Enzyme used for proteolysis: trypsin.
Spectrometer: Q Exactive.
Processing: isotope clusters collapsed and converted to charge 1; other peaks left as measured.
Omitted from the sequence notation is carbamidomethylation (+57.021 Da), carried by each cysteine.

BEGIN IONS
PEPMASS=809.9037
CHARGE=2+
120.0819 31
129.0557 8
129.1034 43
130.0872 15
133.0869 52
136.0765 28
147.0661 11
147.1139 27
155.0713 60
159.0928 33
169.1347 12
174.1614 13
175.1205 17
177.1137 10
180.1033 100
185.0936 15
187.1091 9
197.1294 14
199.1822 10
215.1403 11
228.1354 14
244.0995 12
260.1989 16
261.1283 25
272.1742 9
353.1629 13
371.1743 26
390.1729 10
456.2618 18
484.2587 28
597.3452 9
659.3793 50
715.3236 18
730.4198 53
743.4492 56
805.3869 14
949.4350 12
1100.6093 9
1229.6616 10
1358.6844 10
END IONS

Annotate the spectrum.
129.10 is y1-H2O | 130.09 is y1-NH3 | 147.11 is y1 | 159.09 is Imm-W | 197.13 is b2-CH4SO | 260.20 is y2 | 261.13 is b2 | 353.16 is PSW-H2O internal | 371.17 is PSW internal | 390.17 is b3 | 484.26 is LPSW internal | 597.35 is PSWII internal | 743.45 is y6 | 1100.61 is y9 | 1229.66 is y10 | 1358.68 is y11

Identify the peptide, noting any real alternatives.
LM[Oxidation]EEDELPSWIIK, confident, 99%

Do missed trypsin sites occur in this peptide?
None were missed.

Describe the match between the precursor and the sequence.
The calculated value is m/z 809.9053, and the resulting error is -2.0 ppm.

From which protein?
SWI/SNF-related matrix-associated actin-dependent regulator of chromatin subfamily A member 2 (SMARCA2, P51531), residues 1274 to 1286; the same sequence is also encoded elsewhere (other genes: 1).

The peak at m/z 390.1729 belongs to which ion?
That peak, m/z 390.1729, is b3: the first 3 residues (LME), charge 1+.